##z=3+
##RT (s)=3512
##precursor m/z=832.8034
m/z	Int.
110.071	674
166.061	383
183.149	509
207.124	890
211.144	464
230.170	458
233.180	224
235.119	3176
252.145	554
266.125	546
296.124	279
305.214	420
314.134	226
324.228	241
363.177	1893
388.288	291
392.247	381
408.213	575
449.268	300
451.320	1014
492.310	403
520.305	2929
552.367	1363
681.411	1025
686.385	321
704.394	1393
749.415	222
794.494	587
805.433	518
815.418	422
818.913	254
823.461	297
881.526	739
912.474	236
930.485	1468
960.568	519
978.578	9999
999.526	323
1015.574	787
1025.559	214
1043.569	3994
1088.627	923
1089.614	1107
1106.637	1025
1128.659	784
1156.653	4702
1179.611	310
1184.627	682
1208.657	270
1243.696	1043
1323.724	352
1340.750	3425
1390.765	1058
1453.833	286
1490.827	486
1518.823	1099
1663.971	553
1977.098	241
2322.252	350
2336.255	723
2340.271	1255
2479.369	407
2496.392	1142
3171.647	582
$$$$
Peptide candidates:
1. [+304.2071]-SGAPSEPLLPHQPSLETK[+304.2071] [99%]
Molecular formula: C99[13C]14H184N24[15N]4O34; Error: +0.1 ppm; Matched intensity: 87%; Bond coverage: 16 of 17; Stretches of unproven order: P4-S5
Explained peaks: 110.07 is H immonium; 183.15 is internal-PL-CO; 207.12 is internal-PH-CO; 211.14 is internal-PL; 235.12 is internal-PH; 266.13 is internal-HQ; 296.12 is internal-PSE-H2O; 305.21 is whole tag; 314.13 is internal-PSE; 324.23 is internal-PLL; 363.18 is internal-PHQ; 392.25 is b1; 449.27 is b2; 451.32 is y1; 492.31 is a3; 520.31 is b3; 552.37 is y2; 681.41 is y3; 686.39 is b5-H2O; 704.39 is b5; 794.49 is y4; 815.42 is b6-H2O; 881.53 is y5; 912.47 is b7-H2O; 930.49 is b7; 960.57 is y6-H2O; 978.58 is y6; 1015.57 is y16-H2O++; 1025.56 is b8-H2O; 1043.57 is b8; 1088.63 is y7-H2O; 1089.61 is y7-NH3; 1106.64 is y7; 1128.66 is a9; 1156.65 is b9; 1243.70 is y8; 1323.72 is y9-NH3; 1340.75 is y9; 1390.77 is b11; 1453.83 is y10; 1490.83 is a12; 1518.82 is b12; 1663.97 is y12; 1977.10 is y15; 2496.39 is precursor

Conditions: The sample analysed here came from Rattus norvegicus. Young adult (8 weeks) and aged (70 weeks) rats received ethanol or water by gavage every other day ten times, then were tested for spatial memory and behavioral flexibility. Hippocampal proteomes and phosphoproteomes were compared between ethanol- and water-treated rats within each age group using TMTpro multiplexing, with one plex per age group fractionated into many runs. Sample conditions: material: hippocampus; time: young adult (8 weeks old at start); tmt mix: ethanol gavage and water gavage rats; fraction: 24. The enzyme used for digestion was trypsin. The data come from Q Exactive HF.